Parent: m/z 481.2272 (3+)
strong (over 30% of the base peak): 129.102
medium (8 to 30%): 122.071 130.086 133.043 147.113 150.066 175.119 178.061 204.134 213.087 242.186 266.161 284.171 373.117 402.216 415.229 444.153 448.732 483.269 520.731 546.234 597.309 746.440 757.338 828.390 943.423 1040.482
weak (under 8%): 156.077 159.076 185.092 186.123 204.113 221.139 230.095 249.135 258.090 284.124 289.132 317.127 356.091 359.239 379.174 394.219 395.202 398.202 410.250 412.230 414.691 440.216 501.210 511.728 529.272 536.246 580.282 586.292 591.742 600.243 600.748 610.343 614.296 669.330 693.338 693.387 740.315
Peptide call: LKC(+57.02)PDAC(+57.02)NAQHK
Confidence: 99%
Calculated mass: 1440.6602 Da; Cleavages seen: 9 of 11; Organism: Homo sapiens
Peak assignments: 129.102 y(1)-H2O, 130.086 y(1)-NH3, 133.043 imm. C(cam), 147.113 y(1), 242.186 b(2), 266.161 y(2)-H2O, 284.124 PDA internal, 284.171 y(2), 373.117 C(+57.02)PD internal, 379.174 y(6)++, 394.219 y(3)-H2O, 395.202 y(3)-NH3, 402.216 b(3), 412.230 y(3), 414.691 y(7)++, 444.153 C(+57.02)PDA internal, 483.269 y(4), 501.210 KC(+57.02)PD internal, 511.728 y(9)-H2O++, 520.731 y(9)++, 580.282 y(5)-NH3, 591.742 y(10)-H2O++, 597.309 y(5), 600.748 y(10)++, 614.296 b(5), 740.315 y(6)-NH3, 757.338 y(6)

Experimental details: Origin (species): Homo sapiens. Conditions of this sample: clinical group: histologically normal; time: fetal; material: gut; extract: basic reversed-phase peptide fractionation; method: basic reversed-phase fractionation, LTQ Orbitrap Elite; fraction: 24. Method used for fragmentation: HCD.